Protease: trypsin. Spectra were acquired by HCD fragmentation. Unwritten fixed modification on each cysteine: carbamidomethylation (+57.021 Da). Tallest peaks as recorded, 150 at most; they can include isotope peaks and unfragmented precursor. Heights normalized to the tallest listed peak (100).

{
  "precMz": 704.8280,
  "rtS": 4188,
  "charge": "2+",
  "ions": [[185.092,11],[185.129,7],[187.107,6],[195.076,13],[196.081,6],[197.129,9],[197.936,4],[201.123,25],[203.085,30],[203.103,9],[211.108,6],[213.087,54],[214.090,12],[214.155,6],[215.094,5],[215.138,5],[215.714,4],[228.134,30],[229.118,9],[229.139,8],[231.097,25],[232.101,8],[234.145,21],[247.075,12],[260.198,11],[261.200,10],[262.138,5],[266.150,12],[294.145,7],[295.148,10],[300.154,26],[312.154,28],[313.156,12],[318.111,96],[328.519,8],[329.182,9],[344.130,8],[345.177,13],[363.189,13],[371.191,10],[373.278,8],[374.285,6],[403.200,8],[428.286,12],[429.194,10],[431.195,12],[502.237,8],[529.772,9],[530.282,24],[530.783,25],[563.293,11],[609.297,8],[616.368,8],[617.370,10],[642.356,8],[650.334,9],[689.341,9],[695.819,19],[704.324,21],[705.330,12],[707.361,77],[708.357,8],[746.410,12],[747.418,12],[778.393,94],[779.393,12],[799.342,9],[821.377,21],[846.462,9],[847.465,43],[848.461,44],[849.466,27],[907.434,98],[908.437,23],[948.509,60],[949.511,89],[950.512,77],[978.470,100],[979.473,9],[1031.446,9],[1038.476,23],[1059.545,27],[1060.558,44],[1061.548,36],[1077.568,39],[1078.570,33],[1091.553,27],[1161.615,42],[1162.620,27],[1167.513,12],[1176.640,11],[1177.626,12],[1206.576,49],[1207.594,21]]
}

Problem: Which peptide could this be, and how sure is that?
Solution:
1) AMDLAQ[Deamidated]AGSTVESK, 90%

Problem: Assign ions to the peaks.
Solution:
- b2, 203.085
- y2, 234.145
- int(DLA), 300.154
- b3, 318.111
- y3-18, 345.177
- y3, 363.189
- a4, 403.200
- int(DLAQ[Deamidated]), 429.194
- b4, 431.195
- b5, 502.237
- y6, 650.334
- y7-18, 689.341
- y7, 707.361
- y8, 778.393
- y8 iso1, 779.393
- y9, 907.434
- y9 iso1, 908.437
- y10, 978.470
- y10 iso1, 979.473
- y11, 1091.553
- y12, 1206.576

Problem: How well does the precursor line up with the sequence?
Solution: A theoretical m/z of 704.8349 puts the error at -9.7 ppm.

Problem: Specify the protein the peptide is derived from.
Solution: RRP12-like protein (RRP12, Q5JTH9), residues 600 to 613.